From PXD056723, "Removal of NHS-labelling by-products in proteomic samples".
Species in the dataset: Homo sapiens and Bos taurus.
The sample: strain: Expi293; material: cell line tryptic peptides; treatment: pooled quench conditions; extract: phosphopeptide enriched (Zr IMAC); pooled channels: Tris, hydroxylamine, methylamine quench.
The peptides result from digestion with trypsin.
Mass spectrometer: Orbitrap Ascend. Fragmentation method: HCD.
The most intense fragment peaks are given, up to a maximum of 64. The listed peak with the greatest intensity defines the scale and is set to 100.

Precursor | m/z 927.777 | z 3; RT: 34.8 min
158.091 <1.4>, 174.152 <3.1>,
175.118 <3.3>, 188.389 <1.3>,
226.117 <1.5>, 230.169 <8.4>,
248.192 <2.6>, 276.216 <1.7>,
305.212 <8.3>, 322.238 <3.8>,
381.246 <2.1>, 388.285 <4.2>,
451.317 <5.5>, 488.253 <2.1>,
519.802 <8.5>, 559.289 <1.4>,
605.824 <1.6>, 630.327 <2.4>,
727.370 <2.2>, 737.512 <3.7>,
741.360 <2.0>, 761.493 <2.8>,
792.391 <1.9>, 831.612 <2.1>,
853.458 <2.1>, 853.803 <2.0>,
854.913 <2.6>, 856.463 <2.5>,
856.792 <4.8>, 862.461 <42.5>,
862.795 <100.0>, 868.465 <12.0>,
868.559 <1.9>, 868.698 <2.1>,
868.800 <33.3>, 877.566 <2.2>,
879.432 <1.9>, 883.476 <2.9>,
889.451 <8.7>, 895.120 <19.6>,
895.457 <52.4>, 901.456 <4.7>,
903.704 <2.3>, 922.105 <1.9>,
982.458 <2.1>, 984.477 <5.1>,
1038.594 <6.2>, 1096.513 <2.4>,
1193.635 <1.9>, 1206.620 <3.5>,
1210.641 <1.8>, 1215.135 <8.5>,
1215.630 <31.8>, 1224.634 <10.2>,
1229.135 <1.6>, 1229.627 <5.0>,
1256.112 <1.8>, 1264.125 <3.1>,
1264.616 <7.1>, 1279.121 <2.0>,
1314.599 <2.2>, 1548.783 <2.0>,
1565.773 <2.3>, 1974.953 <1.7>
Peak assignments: whole tag = 305.212 | y4^2 = 381.246 | y1 = 451.317 | y6^2 = 519.802 | y8^2 = 605.824 | y10^2 = 727.370 | b1 = 737.512 | y4 = 761.493 | y13-H3PO4^2 = 854.913 | b3-H3PO4 = 877.566 | prec-H3PO4^3 = 895.120 | prec-H3PO4^3+i = 895.457 | prec-NH3^3 = 922.105 | y6 = 1038.594 | y8 = 1210.641
Top candidate: [TMTpro]-K[TMTpro]AS[Phospho]GS[Phospho]ENEGDYNPGRK[TMTpro] - 90%
Formula: C93[13C]21H186N26[15N]6O43P2; Monoisotopic mass: 2780.3353 Da; Intensity explained: 25%